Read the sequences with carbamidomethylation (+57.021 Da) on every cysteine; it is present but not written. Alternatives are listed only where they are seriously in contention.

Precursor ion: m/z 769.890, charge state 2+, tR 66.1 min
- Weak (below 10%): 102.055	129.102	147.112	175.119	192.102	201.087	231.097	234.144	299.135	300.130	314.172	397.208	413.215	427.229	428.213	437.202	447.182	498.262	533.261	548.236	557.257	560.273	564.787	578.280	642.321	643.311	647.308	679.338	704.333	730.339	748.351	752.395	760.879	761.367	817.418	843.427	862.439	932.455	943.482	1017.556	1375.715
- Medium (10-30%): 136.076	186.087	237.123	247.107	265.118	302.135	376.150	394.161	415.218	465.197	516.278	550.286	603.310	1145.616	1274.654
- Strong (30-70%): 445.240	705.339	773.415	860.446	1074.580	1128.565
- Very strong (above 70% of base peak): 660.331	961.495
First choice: YTEALTSIGSAPNSK
Posterior probability: 0.99
Modifications: none
Chemical formula: C66H107N17O25
Monoisotopic mass: 1537.7624 Da
Explained intensity: 80%
Cleavages seen: 13 of 14
Observed mass: 1537.765 Da
Order not shown by the fragments: P12-N13
Interpreted peaks:
y1 +K	147.112
y2 +S	234.144
y4 +PN	445.240
y5 +A	516.278
y6 +S	603.310
y7 +G	660.331
y8 +I	773.415
y9 +S	860.446
y10 +T	961.495
y11 +L	1074.580
y12 +A	1145.616
y13 +E	1274.654
y14 +T	1375.715
b2 +YT	265.118
b3 +E	394.161
b4 +A	465.197
b5 +L	578.280
y1-H2O	129.102
y4-H2O	427.229
y4-NH3	428.213
y5-H2O	498.262
y7-H2O	642.321
y7-NH3	643.311
y9-NH3	843.427
y10-H2O	943.482
b2-H2O	247.107
b3-H2O	376.150
b4-H2O	447.182
b5-H2O	560.273
b7-H2O	748.351
a2	237.123
a4	437.202
a5	550.286
parent-H2O++	760.879
internal EA	201.087
internal TE	231.097
internal PNS	299.135
internal TEA	302.135
internal EAL	314.172
internal TEAL	415.218
imm E	102.055
imm Y	136.076
Looks chimeric with: NANLPVDAQATGVDR (2+, m/z 770.89): y1 175.119, b2 186.087, b3 300.130, b4 413.215, y8 817.418, y11 1128.565

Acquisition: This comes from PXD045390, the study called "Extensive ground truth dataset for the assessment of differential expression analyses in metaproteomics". The enzyme used for digestion was trypsin. The fragmentation method was HCD, and the measurements were made on Orbitrap Exploris 480.